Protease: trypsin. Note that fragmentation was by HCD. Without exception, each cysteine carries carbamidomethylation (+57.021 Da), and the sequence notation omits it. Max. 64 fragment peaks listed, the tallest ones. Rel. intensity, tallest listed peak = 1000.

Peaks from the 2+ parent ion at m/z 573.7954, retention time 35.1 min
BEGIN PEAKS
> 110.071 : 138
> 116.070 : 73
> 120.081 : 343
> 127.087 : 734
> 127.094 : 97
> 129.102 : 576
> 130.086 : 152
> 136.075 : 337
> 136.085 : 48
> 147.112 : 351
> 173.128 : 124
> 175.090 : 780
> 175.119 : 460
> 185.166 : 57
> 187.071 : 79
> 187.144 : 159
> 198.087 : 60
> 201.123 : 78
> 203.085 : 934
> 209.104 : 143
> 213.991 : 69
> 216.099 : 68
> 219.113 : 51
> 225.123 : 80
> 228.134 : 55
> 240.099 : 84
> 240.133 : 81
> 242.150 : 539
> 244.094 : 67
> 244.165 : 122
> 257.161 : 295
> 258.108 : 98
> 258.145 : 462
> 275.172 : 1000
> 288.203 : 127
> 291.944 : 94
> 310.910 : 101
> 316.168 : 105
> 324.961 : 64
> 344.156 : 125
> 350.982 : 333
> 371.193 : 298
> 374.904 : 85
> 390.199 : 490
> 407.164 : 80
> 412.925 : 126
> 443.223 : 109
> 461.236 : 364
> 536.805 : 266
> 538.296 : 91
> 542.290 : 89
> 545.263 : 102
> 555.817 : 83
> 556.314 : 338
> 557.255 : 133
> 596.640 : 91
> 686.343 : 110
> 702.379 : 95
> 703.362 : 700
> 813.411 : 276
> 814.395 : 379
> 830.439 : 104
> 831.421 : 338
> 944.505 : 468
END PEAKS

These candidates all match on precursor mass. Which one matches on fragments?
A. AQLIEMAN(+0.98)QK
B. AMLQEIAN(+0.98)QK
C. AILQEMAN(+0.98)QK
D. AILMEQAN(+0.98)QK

B. Matched ions (b and y): 5 for A, 9 for B, 5 for C and 5 for D.

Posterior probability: 0.99
Matched peaks:
129.102,y1-H2O
130.086,y1-NH3
147.112,y1
175.090,a2
187.071,internal-AN(+0.98)
203.085,b2
216.099,internal-N(+0.98)Q-CO
240.099,internal-QE-H2O
242.150,internal-LQ
244.094,internal-N(+0.98)Q
257.161,y2-H2O
258.108,internal-QE
258.145,y2-NH3
275.172,y2
316.168,b3
371.193,internal-LQE
390.199,y3
443.223,y4-H2O
461.236,y4
703.362,y6
813.411,y7-H2O
814.395,y7-NH3
831.421,y7
944.505,y8